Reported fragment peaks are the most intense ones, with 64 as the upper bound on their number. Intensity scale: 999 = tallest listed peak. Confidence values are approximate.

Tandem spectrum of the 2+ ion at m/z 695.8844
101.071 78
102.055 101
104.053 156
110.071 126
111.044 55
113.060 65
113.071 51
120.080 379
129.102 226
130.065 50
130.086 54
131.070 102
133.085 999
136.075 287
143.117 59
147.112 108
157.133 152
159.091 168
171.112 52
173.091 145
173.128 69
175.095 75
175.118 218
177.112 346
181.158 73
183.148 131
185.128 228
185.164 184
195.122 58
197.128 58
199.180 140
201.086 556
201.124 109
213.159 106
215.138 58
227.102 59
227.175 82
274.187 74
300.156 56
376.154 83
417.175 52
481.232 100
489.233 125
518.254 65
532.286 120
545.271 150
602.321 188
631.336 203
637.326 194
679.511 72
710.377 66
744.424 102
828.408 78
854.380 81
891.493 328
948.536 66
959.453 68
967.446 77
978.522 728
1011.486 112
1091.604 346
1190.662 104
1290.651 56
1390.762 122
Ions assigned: immonium E 102.055; immonium F 120.080; a2 173.091; y1 175.118; b2 201.086; y2 274.187; b3 300.156; y4 518.254; y5 631.336; y6 744.424; y7 891.493; y8 978.522; y9 1091.604; y10 1190.662
ID: AEVLSFILEDVR
Probability correct: 0.99
Modified residues: none | Calculated mass: 1389.7504 Da | Precursor mass error: +2.8 ppm | Cleavages seen: 9 of 11 | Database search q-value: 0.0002 | Protein's organism: Homo sapiens | Stretches of unproven order: A1-E2, E9-D10

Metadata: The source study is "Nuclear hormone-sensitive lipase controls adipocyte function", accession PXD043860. This one is from Homo sapiens. Digestion: trypsin. Data acquired on Q Exactive. Fragments with a clear isotope pattern were recalculated as singly charged ions.